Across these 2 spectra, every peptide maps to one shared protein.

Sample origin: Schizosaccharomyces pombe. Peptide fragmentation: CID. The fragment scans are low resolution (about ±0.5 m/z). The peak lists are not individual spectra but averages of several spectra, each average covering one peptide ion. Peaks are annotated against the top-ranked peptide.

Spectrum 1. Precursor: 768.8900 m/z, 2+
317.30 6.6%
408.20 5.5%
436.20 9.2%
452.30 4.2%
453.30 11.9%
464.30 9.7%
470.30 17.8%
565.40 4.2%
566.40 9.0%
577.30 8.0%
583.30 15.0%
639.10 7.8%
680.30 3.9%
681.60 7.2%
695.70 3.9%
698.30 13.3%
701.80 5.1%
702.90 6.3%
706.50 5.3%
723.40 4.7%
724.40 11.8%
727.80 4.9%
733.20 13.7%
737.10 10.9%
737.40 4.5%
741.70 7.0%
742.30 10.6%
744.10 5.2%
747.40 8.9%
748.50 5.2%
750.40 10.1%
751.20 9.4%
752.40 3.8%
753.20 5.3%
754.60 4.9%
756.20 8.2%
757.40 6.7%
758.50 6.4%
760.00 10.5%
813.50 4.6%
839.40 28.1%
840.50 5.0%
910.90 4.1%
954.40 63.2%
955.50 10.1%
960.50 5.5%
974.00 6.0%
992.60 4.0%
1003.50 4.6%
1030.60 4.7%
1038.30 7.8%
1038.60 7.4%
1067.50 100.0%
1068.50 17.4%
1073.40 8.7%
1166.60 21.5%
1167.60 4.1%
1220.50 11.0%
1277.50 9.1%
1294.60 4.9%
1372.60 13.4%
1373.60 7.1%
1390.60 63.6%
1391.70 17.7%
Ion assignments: y3 +GIK = 317.30; y4 +M[Oxidation] = 464.30; y5 +L = 577.30; y6 +F = 724.40; y7 +D = 839.40; y8 +D = 954.40; y9 +I = 1067.50; y10 +V = 1166.60; y11 +Q = 1294.60; b5 = 470.30; b6 +I = 583.30; b7 +D = 698.30; b9 +DF = 960.50; b10 +L = 1073.40; b11 +M[Oxidation] = 1220.50; b12 +G = 1277.50; b13 +I = 1390.60; b5-H2O = 452.30; b5-NH3 = 453.30; b6-H2O = 565.40; b6-NH3 = 566.40; b7-H2O = 680.30; b13-H2O = 1372.60; prec-H2O 2+ = 760.00; y7 13C = 840.50; y8 13C = 955.50; y9 13C = 1068.50; y10 13C = 1167.60; b13 13C = 1391.70
Sequences that fit:
  GGQQVIDDFLM[Oxidation]GIK, probability 0.99

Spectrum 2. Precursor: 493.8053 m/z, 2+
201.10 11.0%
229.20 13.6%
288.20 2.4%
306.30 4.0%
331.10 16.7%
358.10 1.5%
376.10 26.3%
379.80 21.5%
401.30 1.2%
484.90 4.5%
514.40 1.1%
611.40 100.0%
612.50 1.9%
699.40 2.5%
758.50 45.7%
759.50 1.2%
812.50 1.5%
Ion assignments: y2 +LR = 288.20; y3 +L = 401.30; y4 +L = 514.40; y5 +P = 611.40; y5 2+ = 306.30; y6 +F = 758.50; y6 2+ = 379.80; b2 +DL = 229.20; b3 +F = 376.10; b6 +PLL = 699.40; b7 +L = 812.50; a2 = 201.10; prec-H2O 2+ = 484.90; y5 13C = 612.50; y6 13C = 759.50
Sequences that fit:
  DLFPLLLR, probability 0.99

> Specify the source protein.
Probable mannosyl-oligosaccharide glucosidase (SPAC6G10.09, O14255).

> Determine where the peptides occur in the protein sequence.
GGQQVIDDFLMGIK (104-117), DLFPLLLR (530-537).

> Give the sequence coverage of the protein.
The covered part amounts to 22 of 808 residues (3%).